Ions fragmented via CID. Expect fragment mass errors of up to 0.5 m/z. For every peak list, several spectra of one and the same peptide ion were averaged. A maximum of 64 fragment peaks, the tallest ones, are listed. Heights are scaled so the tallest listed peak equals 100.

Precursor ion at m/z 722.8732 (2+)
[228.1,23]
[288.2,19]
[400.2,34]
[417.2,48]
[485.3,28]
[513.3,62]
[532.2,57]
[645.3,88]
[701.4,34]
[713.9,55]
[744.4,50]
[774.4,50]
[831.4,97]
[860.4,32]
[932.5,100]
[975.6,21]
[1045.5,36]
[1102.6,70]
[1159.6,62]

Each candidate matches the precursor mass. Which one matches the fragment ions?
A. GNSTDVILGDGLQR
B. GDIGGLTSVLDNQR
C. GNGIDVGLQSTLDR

Answer: B

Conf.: very strong
Peak labels:
m/z 400.2: b5
m/z 417.2: y3
m/z 485.3: a6
m/z 513.3: b6
m/z 532.2: y4
m/z 645.3: y5
m/z 701.4: b8
m/z 713.9: parent-H2O^2
m/z 744.4: y6
m/z 831.4: y7
m/z 932.5: y8
m/z 1045.5: y9
m/z 1102.6: y10
m/z 1159.6: y11